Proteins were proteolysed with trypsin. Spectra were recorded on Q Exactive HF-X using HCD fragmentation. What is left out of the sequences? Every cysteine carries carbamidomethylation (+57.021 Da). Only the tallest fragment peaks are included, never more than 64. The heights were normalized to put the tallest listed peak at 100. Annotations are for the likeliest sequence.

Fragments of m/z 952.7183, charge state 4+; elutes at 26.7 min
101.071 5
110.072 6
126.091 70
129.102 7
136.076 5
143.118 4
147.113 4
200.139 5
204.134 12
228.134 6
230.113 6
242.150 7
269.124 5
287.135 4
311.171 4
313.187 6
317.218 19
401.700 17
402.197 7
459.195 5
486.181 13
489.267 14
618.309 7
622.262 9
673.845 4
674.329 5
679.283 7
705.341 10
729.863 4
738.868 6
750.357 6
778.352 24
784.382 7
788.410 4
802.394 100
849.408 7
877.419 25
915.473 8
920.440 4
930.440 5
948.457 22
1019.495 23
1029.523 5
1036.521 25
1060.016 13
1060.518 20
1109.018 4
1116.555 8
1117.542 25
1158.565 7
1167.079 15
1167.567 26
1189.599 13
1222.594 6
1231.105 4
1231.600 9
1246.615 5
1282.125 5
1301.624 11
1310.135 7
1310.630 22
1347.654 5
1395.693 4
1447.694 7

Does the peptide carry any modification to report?
Yes, the peptide bears acetylation on K11.

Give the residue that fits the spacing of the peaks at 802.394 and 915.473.
Here the gap is 113.079, a match for leucine or isoleucine (L/I) with its residue mass of 113.084.

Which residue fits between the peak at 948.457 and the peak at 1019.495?
Here the gap is 71.038, a match for alanine (A) with its residue mass of 71.037.

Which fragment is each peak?
147.113 is y1 +K, 204.134 is y2 +G, 317.218 is y3 +L, 489.267 is y5 +GD, 618.309 is y6 +E, 705.341 is y7 +S, 802.394 is y8 +P, 401.700 is y8++, 915.473 is y9 +L, 1029.523 is y10 +N, 1116.555 is y11 +S, 1117.542 is y21++, 1167.079 is y22++ +V, 1231.105 is y23++ +Q, 1310.135 is y25++ +GT, 459.195 is b4, 622.262 is b5 +Y, 679.283 is b6 +G, 778.352 is b7 +V, 877.419 is b8 +V, 948.457 is b9 +A, 1019.495 is b10 +A, 1189.599 is b11 +K[Acetyl], 1246.615 is b12 +G, 1347.654 is b13 +T, 1060.016 is b20++, 1231.600 is b23++ +PVF, 1282.125 is b24++ +T, 129.102 is y1-H2O, 784.382 is y8-H2O, 1109.018 is y21-NH3++, 1158.565 is y22-NH3++, 1301.624 is y25-NH3++, 1222.594 is b23-H2O++, 750.357 is a7, 200.139 is K[Acetyl]G-CO internal, 228.134 is K[Acetyl]G internal, 230.113 is TQ internal, 242.150 is AK[Acetyl] internal, 269.124 is GTQ-H2O internal, 287.135 is GTQ internal, 313.187 is AAK[Acetyl] internal, 486.181 is PSEGD internal, 101.071 is imm Q, 110.072 is imm H, 126.091 is imm K(ac)-NH3, 136.076 is imm Y, 143.118 is imm K(ac), 1060.518 is b20++ isotope

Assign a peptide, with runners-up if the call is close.
* YTHGYGVVAAK[Acetyl]GTQVDSEGRPVFTESNLPSEGDLGK (confidence 99%)

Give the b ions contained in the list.
b4, b5, b6, b7, b8, b9, b10, b11, b12, b13, b20, b23 and b24.

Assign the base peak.
That's y8 at m/z 802.394, in other words the last 8 residues (PSEGDLGK), charge 1+.